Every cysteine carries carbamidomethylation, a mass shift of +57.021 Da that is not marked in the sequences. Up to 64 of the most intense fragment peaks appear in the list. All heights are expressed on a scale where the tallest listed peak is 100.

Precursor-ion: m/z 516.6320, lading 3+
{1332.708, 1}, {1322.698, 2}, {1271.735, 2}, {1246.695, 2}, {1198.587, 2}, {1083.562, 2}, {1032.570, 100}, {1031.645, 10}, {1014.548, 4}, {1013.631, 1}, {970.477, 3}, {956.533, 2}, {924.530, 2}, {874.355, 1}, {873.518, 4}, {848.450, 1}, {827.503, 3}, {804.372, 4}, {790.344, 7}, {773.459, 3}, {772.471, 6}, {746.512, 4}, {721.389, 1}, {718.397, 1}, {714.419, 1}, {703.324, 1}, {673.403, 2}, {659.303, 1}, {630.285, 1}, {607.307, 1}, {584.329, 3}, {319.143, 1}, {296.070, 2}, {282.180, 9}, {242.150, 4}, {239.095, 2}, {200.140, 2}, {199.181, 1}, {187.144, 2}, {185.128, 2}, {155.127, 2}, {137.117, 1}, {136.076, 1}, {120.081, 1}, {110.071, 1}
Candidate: R[Label:13C(6)15N(4)]LYSLALHPNAFK[Label:13C(6)15N(2)]
Certainty: 0.65
Neutral mass: 1546.874 Da
Assignments: 155.127 (y1), 584.329 (y5), 721.389 (y6), 714.419 (b6), 827.503 (b7), 1246.695 (b11), 137.117 (y1-H2O), 110.071 (imm H), 120.081 (imm F), 136.076 (imm Y)

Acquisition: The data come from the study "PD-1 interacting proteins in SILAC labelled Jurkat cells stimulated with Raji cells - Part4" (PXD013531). Species: Homo sapiens. Conditions of this sample: strain: Jurkat T cells with heavy-labelled Raji B cells; material: PD-1-OST affinity-purified complexes from cell lysate; extract: Strep-Tactin affinity purification. Digest: trypsin. Instrument: Orbitrap Fusion Lumos. Fragment m/z values are singly charged equivalents where a charge could be assigned, and as recorded otherwise.